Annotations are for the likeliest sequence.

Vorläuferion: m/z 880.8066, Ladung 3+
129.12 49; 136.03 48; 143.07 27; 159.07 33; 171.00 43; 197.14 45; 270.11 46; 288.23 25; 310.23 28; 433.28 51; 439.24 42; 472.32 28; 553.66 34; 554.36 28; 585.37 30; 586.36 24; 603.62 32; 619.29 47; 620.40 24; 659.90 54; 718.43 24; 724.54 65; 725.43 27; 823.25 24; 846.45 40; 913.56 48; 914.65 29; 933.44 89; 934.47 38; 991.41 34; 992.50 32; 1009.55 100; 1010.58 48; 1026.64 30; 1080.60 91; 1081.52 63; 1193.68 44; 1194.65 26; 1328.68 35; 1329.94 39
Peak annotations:
129.12	y1-18
159.07	imm(W)
288.23	y3-17
310.23	y6^2
433.28	y5
603.62	b11^2
619.29	y6
620.40	y6 13C
659.90	b12^2
718.43	y13^2
724.54	b13^2
823.25	b7
846.45	y8
933.44	y9
934.47	y9 13C
1009.55	b9
1010.58	b9 13C
1080.60	y10
1081.52	y10 13C
1193.68	y11
1194.65	y11 13C
Interpretation: KLDHISESVPVLELFSNIWGAGTK
Reliability: highly likely
Alternative assignments: none close
Modified residues: none
Elemental formula: C121H190N30O36
Mass error: +0.8 ppm
Explained intensity: 60%
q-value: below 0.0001
Protein match: DNA polymerase lambda (POLL, Q9UGP5)
Protein's organism: Homo sapiens
Order not fixed by the main ion series: K1-E7, S8-V9, P10-V11, N17-I18, G20-K24

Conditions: Source organism: Homo sapiens. Cleavage enzyme: trypsin. Fragmentation by HCD; spectra measured on Orbitrap Fusion. Expect fragment mass errors of up to 0.5 m/z.